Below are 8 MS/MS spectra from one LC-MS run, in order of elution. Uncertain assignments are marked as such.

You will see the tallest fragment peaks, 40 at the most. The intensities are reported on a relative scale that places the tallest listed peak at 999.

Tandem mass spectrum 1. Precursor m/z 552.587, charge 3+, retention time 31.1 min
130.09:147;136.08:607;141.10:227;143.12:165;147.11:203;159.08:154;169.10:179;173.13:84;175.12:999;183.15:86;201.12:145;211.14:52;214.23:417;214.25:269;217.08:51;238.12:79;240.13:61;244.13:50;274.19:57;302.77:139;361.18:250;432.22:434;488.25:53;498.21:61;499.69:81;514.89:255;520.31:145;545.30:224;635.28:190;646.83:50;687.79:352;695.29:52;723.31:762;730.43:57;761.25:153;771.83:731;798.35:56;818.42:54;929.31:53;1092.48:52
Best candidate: unidentified

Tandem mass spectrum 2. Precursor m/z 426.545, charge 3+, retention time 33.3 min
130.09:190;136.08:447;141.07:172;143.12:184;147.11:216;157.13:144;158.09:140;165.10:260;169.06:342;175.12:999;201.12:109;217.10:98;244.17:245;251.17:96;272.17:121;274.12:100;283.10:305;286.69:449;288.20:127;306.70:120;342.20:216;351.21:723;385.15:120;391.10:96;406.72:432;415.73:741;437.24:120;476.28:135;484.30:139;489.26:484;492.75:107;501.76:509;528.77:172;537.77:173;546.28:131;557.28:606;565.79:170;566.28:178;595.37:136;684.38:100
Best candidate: EGNFEEAGRLR 99%
Order not shown by the fragments: E1-G2, G8-R9
Interpreted peaks:
158.09  y1-NH3
169.06  b2-H2O
175.12  y1
251.17  y4 2+
283.10  b3-H2O
286.69  y5 2+
288.20  y2
342.20  y6-H2O 2+
351.21  y6 2+
406.72  y7-H2O 2+
415.73  y7 2+
484.30  y4-NH3
489.26  y8 2+
537.77  y9-NH3 2+
546.28  y9 2+
565.79  y10-H2O 2+
566.28  y10-NH3 2+
684.38  y6-NH3

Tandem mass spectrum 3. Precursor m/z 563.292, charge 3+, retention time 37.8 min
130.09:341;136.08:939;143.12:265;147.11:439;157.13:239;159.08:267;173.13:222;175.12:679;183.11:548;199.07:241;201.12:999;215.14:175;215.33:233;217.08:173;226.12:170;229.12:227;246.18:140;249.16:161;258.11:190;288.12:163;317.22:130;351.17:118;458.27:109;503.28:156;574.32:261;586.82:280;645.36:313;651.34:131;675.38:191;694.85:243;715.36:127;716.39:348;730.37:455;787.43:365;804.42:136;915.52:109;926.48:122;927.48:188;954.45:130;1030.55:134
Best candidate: unassigned

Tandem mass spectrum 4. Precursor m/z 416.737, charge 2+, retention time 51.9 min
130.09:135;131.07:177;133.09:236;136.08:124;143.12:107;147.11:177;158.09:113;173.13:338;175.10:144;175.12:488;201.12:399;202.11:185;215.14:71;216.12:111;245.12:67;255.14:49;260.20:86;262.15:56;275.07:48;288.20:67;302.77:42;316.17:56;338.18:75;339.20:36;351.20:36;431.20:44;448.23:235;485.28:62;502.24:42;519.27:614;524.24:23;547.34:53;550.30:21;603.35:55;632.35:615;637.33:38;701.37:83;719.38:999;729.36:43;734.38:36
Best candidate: ISIAWSR 50%; or LSIAWSR 50%
I/L variants: identical fragment masses.
Interpreted peaks (top candidate):
158.09  y1-NH3
173.13  a2
175.12  y1
201.12  b2
245.12  y2-NH3
262.15  y2
431.20  y3-NH3
448.23  y3
502.24  y4-NH3
519.27  y4
632.35  y5
701.37  y6-H2O
719.38  y6

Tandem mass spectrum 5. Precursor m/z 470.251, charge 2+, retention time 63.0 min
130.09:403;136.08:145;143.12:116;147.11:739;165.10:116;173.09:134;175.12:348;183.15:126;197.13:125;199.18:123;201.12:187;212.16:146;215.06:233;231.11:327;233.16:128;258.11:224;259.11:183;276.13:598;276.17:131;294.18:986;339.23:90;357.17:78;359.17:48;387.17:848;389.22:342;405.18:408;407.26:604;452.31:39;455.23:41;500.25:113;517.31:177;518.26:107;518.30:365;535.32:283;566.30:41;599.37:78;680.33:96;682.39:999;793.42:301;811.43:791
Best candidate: GAEFQLFK 98%
Order not shown by the fragments: G1-A2
Interpreted peaks:
130.09  y1-NH3
147.11  y1
258.11  b3
276.13  internal FQ
276.17  y2-H2O
294.18  y2
387.17  b4-H2O
389.22  internal FQL
405.18  b4
407.26  y3
517.31  y4-H2O
518.26  internal EFQL
518.30  y4-NH3
535.32  y4
682.39  y5
793.42  y6-H2O
811.43  y6

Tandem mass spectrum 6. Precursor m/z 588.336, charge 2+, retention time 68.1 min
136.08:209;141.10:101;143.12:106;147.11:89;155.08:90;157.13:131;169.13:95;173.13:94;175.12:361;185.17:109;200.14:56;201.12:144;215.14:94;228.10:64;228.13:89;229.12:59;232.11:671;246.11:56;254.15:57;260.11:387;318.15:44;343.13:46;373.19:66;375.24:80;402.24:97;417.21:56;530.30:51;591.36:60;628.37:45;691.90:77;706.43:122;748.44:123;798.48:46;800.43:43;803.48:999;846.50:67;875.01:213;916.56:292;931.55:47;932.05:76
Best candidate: C[Carbamidomethyl]VLPGYVLVR 70%
Interpreted peaks:
136.08  immonium Y
155.08  internal PG
175.12  y1
232.11  a2
260.11  b2
318.15  internal PGY
373.19  b3
402.24  y7 2+
417.21  internal PGYV
530.30  internal PGYVL
706.43  y6
803.48  y7
916.56  y8

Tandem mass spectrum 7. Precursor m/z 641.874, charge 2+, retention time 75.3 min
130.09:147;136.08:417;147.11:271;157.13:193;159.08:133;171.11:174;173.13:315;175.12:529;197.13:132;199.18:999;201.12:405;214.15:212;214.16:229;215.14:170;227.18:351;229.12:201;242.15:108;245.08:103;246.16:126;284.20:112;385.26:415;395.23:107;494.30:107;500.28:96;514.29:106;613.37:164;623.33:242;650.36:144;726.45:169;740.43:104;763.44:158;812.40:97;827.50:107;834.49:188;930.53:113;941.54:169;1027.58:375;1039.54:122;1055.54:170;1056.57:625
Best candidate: LIDNTLIDLRP 99%
Order not shown by the fragments: L9-P11
Interpreted peaks:
199.18  a2
227.18  b2
385.26  y3
500.28  y4
613.37  y5
726.45  y6
827.50  y7
941.54  y8
1039.54  y9-NH3
1056.57  y9

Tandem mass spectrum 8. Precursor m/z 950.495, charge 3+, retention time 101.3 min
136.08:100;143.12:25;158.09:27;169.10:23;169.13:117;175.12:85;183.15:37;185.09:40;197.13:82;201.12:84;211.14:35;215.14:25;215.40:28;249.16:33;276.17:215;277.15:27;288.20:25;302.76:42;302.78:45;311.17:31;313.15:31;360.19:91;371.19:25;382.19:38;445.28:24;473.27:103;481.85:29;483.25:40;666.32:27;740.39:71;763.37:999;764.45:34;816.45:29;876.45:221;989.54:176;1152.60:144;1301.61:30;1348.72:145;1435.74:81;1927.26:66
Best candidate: AASTGIASVIADDEISPVYIIPGAFDTR 90%
Order not shown by the fragments: A1-E14, P17-V18, G23-D26
Interpreted peaks:
136.08  immonium Y
158.09  y1-NH3
169.13  internal PV-CO
175.12  y1
183.15  internal IP-CO
185.09  internal SP
197.13  internal PV
201.12  internal IS
211.14  internal IP
249.16  internal YI-CO
276.17  y2
277.15  internal YI
313.15  b4-H2O
360.19  internal PVY
382.19  y7 2+
473.27  internal PVYI
483.25  b6-H2O
666.32  y6
740.39  b9-H2O
763.37  y7
876.45  y8
989.54  y9
1152.60  y10
1301.61  b14
1348.72  y12
1435.74  y13

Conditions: Ancient dental calculus from individuals at archaeological sites in the Eastern Eurasian steppe was analysed by shotgun proteomics to detect dietary milk proteins. The aim was to date the onset of ruminant and horse dairying across about 5000 years. Cleaved with trypsin. Note that the instrument was Q Exactive.